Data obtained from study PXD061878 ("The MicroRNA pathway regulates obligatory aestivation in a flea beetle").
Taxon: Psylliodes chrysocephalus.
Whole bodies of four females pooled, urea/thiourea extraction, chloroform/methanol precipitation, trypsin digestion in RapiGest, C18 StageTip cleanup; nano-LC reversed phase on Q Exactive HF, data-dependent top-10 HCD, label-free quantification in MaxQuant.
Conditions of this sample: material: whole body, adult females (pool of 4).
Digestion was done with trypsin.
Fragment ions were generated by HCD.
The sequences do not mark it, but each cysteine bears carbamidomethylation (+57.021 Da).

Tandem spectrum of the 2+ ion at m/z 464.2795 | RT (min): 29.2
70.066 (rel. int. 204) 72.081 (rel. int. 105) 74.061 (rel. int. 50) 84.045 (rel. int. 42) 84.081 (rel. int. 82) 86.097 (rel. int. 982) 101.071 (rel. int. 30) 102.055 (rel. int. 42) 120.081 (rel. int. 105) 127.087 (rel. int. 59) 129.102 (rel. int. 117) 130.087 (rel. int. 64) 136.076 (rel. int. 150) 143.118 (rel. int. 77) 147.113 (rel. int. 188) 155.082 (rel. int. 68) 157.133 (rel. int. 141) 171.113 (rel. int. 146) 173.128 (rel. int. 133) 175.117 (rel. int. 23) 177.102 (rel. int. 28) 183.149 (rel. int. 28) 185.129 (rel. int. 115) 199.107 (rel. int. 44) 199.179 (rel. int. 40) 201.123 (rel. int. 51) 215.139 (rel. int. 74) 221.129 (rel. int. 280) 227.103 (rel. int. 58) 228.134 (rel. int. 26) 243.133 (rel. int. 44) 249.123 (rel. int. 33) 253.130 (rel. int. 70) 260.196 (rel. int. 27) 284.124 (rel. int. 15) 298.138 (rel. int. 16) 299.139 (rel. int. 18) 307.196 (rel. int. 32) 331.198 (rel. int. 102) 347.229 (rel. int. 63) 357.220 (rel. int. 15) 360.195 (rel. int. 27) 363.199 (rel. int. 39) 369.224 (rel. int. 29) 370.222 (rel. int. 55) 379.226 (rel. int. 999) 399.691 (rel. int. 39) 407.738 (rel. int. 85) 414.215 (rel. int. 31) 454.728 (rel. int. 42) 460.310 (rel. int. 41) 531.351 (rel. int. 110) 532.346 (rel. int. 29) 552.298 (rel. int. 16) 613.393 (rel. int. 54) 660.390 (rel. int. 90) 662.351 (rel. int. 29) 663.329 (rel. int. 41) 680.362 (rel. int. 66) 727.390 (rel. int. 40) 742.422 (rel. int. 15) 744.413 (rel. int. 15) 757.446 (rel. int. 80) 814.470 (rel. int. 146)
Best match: LGPEALTVK
Probability correct: 0.99
PTMs: none
Theoretical neutral mass: 926.5437 Da
Matched intensity: 74%
Backbone bonds with an ion: 7 of 8
Organism: Psylliodes chrysocephalus
Measured neutral mass: 926.544 Da
Residues whose order the peaks leave open: T7-V8
Fragment ions: [(70.066, "imm. P"), (72.081, "imm. V"), (74.061, "imm. T"), (84.045, "imm. E-H2O"), (84.081, "imm. K-NH3"), (86.097, "imm. L/I"), (102.055, "imm. E"), (127.087, "int. GP-CO"), (129.102, "y1-H2O"), (130.087, "y1-NH3"), (143.118, "a2"), (147.113, "y1"), (155.082, "int. GP"), (157.133, "int. AL-CO"), (171.113, "b2"), (173.128, "int. TV-CO"), (185.129, "int. AL"), (199.107, "int. PE-CO"), (201.123, "int. TV"), (215.139, "int. LT"), (227.103, "int. PE"), (284.124, "int. GPE"), (298.138, "int. PEA"), (347.229, "y3"), (370.222, "y7-H2O^2+"), (379.226, "y7^2+"), (407.738, "y8^2+"), (460.310, "y4"), (531.351, "y5"), (660.390, "y6"), (757.446, "y7"), (814.470, "y8")]